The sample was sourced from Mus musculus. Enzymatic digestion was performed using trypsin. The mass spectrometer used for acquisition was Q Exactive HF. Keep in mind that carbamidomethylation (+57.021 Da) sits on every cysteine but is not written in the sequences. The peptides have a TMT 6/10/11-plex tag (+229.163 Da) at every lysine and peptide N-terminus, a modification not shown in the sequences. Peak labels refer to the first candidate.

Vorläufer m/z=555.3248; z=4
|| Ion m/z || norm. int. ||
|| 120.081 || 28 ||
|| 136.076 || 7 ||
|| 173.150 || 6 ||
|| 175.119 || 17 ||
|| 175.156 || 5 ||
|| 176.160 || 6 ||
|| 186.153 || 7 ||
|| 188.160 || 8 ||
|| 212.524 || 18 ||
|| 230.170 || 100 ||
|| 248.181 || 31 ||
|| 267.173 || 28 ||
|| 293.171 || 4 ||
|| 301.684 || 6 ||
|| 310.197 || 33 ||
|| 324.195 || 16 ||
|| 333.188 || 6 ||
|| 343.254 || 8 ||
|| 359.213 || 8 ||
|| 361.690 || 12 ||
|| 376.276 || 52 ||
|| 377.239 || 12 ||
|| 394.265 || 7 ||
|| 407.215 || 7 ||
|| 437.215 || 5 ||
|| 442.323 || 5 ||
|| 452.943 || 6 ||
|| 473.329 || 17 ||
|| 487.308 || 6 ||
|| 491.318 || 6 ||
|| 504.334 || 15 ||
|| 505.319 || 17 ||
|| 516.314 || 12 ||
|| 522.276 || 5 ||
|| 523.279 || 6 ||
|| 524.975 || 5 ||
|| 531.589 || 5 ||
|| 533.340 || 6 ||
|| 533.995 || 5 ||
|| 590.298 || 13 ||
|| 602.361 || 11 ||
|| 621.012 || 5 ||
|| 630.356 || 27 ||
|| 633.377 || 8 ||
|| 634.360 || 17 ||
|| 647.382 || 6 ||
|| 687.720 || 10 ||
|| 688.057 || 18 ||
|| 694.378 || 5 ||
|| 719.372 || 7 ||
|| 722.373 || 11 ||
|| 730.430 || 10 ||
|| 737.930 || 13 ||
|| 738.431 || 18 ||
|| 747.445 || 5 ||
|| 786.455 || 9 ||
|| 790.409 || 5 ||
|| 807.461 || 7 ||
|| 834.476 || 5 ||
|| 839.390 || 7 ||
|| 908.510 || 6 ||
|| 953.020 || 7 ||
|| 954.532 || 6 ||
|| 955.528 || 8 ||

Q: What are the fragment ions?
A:
  376.276 y1 +K
  505.319 y2 +E
  634.360 y3 +E
  747.445 y4 +L
  834.476 y5 +S
  737.930 y9++
  786.455 y10++ +P
  377.239 b1 +F
  533.340 b2 +R
  267.173 b2++
  647.382 b3 +N
  324.195 b3++
  487.308 y2-H2O
  516.314 b2-NH3
  630.356 b3-NH3
  738.431 internal-PPGKE
  120.081 F immonium
  230.170 intact tag

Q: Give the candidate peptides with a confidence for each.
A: FRNPPGKESLEEK (prob. 0.99)

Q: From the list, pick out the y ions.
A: y1, y2, y3, y4, y5, y9 and y10.

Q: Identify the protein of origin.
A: Cell cycle control protein 50A (Tmem30a, Q8VEK0), residues 216 to 228.

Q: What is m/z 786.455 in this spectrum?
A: m/z 786.455, ion y10++, the last 10 residues (PPGKESLEEK), charge 2+.